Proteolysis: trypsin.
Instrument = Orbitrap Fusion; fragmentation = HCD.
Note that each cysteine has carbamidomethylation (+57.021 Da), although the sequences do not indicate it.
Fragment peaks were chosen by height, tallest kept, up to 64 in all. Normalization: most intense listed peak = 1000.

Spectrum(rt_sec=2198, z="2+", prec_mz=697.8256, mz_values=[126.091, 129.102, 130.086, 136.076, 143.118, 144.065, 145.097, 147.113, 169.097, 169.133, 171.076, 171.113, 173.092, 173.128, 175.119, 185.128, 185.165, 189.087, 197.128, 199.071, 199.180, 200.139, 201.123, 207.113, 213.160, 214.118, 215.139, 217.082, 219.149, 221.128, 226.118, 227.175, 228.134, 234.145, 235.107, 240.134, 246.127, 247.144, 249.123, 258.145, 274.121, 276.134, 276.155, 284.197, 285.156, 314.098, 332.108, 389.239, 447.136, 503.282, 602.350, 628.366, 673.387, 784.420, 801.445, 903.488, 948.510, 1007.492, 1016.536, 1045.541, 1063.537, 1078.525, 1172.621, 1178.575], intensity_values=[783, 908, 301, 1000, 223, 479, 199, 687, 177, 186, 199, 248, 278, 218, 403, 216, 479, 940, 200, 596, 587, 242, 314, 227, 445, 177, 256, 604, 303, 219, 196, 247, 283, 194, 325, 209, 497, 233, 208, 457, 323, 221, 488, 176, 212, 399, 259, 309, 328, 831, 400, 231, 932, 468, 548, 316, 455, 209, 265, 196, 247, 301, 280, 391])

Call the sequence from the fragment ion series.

The precursor sits at m/z 697.8256 with charge 2+, so the neutral mass is 1393.637 Da.

Take water plus a proton (19.018) as the start and read the y series from the C-terminus:
y1 147.113: +128.095 = K
y2 276.155: +129.042 = E
y3 389.239: +113.084 = L/I
y4 503.282: +114.043 = N
y5 602.350: +99.068 = V
y6 673.387: +71.037 = A
y7 801.445: +128.058 = Q
y8 948.510: +147.065 = F
y9 1063.537: +115.027 = D
y10 1178.575: +115.038 = D
Mass difference, last y ion to MH+: 216.07 = possibly D + T, or E + S

The b-ion series, read from the N-terminus, with a start of 1.007 (one proton):
b2 217.082: +216.075 = possibly D + T, or E + S
b3 332.108: +115.026 = D
b4 447.136: +115.028 = D

These singly charged ions give only part of the sequence: [216.075]DDFQAVNLEK. L is written for L/I.

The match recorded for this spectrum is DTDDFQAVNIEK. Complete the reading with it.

- DT: calculated 216.075, observed 216.075
Its calculated mass is 1393.636 Da, and the precursor gives 1393.637.

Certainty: 99%
Peak annotations:
ion	m/z
a2	189.087
y6	673.387
y1-H2O	129.102
y4	503.282
y1	147.113
b2	217.082
b2-H2O	199.071
y7	801.445
y2	276.155
y7-NH3	784.420
y2-H2O	258.145
y8	948.510
y5	602.350
b3-H2O	314.098
y10	1178.575
b4	447.136
y3	389.239
y1-NH3	130.086
internal NI	228.134
b3	332.108
internal AV	171.113
y9	1063.537
internal NI-CO	200.139
internal AV-CO	143.118
internal FQ	276.134
internal AVN	285.156
internal VN	214.118